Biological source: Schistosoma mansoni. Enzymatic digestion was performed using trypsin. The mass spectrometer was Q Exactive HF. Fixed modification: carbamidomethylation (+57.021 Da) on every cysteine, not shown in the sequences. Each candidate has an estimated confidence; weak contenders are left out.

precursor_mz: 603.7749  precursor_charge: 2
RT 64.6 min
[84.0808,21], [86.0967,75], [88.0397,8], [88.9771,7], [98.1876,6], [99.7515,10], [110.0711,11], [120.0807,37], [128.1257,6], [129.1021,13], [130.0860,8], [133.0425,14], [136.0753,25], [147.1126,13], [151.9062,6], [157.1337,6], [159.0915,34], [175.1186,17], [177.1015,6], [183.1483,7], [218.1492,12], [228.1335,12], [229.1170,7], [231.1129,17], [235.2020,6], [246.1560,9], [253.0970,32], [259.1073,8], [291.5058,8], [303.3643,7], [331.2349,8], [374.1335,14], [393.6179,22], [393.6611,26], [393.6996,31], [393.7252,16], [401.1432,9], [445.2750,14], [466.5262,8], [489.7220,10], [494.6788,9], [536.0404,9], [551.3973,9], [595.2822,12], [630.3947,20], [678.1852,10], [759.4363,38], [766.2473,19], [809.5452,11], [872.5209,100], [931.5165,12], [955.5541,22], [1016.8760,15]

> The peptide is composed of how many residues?
10 residues in total.

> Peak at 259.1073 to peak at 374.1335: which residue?
The spacing comes out at 115.0262. That corresponds to aspartate (D), residue mass 115.0269.

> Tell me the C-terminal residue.
Lysine, i.e. K.

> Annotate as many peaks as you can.
- y1, 147.11
- y2, 218.15
- y3, 331.23
- y4, 445.28
- b2, 259.11
- b3, 374.13
- y1-H2O, 129.10
- y1-NH3, 130.09
- a2, 231.11
- immonium K-NH3, 84.08
- immonium L/I, 86.10
- immonium D, 88.04
- immonium F, 120.08
- immonium C(cam), 133.04

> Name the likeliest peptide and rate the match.
(-17.03)-QFDCDLNLAK - near certain, 99%

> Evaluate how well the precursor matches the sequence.
Calculation gives m/z 603.7766, hence an error of -2.8 ppm.

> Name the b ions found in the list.
b2 and b3.

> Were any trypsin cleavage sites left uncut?
None present.

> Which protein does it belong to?
VPS13C protein, putative (A0A5K4EB16), residues 3704 to 3713; number of other genes with the same peptide: 2.